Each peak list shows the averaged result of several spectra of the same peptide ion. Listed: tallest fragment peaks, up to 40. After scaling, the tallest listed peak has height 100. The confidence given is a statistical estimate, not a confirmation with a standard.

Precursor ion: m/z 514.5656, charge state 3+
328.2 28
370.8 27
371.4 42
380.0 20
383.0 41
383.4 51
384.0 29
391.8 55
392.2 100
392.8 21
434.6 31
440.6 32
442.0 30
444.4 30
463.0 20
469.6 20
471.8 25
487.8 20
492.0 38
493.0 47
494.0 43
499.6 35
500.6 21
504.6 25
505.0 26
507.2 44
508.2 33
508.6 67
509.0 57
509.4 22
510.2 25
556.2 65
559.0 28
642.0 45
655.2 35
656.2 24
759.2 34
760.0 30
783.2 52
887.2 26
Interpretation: VDQDTTVQVDM(ox)M(ox)K
Match confidence: probable, 90%
Modified residues: oxidation on M11 and oxidation on M12
Monoisotopic mass: 1540.6749 Da
Bonds covered: 5 of 12
Order taken from the database: V1-T5, D10-K13
Peak identities: 556.2 y4; 655.2 y5; 328.2 y5 2+; 783.2 y6; 392.2 y6 2+; 442.0 y7 2+; 492.0 y8 2+; 559.0 b5; 759.2 b7; 380.0 b7 2+; 887.2 b8; 444.4 b8 2+; 508.6 precursor-H2O 3+

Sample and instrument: Sample source (organism): Danio rerio. Spectra were acquired by CID fragmentation. Fragment tolerance: 0.5 m/z.